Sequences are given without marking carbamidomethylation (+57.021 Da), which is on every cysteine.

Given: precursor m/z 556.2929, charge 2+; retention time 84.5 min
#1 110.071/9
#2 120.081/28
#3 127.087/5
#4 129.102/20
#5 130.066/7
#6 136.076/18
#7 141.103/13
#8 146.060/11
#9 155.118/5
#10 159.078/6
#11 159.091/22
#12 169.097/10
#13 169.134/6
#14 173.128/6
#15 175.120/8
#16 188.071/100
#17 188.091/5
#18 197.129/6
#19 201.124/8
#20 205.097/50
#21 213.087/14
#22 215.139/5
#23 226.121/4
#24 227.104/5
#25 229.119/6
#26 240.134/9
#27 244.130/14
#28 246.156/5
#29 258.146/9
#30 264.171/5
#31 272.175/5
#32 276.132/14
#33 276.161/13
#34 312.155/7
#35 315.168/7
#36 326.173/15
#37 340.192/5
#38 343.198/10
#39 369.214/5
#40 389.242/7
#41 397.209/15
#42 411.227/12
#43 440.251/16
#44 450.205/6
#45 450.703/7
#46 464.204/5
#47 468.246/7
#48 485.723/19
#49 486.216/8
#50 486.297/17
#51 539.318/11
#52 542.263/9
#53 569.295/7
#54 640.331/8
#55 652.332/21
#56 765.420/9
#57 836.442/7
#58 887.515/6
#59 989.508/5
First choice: KDPVPDLAAW, probability 99%
Modifications: none
Formula: C52H78N12O15
Share of listed intensity explained: 29%
Cleavages seen: 6 of 9
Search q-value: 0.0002
Protein's organism: Homo sapiens
Measured neutral mass: 1110.571 Da
Cleavage: one end was not made by the enzyme
Marked peaks: immonium W at 159.09; y1+ at 205.10; b2-H2O+ at 226.12; b2-NH3+ at 227.10; b2+ at 244.13; y2+ at 276.13; int DPV at 312.16; int PDL at 326.17; int PDLA at 397.21; b4+ at 440.25; int PDLAA at 468.25; b6+ at 652.33; b7+ at 765.42; b8+ at 836.44

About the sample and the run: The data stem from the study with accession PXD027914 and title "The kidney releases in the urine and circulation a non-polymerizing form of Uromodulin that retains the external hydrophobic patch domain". organism=Homo sapiens. Sample details: material: urine; method: Orbitrap Exploris 480, FAIMS 3 compensation voltages, 180 min gradient. The digestion used trypsin. Fragmented using HCD.